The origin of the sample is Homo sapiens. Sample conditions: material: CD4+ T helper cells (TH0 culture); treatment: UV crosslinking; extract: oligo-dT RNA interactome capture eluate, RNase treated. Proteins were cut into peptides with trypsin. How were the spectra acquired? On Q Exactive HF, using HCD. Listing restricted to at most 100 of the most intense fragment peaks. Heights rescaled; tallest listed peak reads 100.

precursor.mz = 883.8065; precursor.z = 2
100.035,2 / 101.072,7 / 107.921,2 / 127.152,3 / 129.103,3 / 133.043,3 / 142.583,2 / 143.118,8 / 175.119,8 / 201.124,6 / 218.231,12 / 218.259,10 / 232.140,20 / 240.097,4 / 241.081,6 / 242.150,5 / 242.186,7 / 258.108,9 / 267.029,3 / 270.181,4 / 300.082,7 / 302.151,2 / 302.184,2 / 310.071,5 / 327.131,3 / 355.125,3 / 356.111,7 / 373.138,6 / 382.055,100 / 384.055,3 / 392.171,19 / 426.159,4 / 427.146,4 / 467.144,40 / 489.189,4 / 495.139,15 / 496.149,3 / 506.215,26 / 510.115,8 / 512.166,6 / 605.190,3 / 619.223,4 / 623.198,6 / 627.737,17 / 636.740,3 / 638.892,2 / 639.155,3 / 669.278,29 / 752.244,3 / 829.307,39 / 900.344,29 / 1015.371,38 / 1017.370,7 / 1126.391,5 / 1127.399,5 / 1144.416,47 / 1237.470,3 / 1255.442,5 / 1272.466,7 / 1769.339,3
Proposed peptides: {"DC(triox)DLQEDAC(cam)YNC(cam)GR": 0.90}
Modifications: trioxidation on C2, carbamidomethylation on C9 and carbamidomethylation on C12; Elemental formula: C65H99N21O31S3; Precursor error: +0.4 ppm; Share of listed intensity explained: 77%; Bond coverage: 12 of 13; Source protein: CCHC-type zinc finger nucleic acid binding protein (CNBP, P62633); Residues: 66-79; Protein's organism: Homo sapiens; Measured neutral mass: 1765.598 Da
What each peak is: 101.072 imm(Q), 133.043 imm(C(cam)), 175.119 y1, 232.140 y2, 240.097 internal QE-H2O, 242.150 internal LQ, 258.108 internal QE, 267.029 b2, 355.125 internal QED-H2O, 373.138 internal QED, 382.055 b3, 392.171 y3, 467.144 a4, 489.189 y4-NH3, 495.139 b4, 506.215 y4, 605.190 b5-H2O, 623.198 b5, 627.737 y10-H2O^2+, 636.740 y10^2+, 669.278 y5, 752.244 b6, 829.307 y6, 900.344 y7, 1015.371 y8, 1144.416 y9, 1255.442 y10-NH3, 1272.466 y10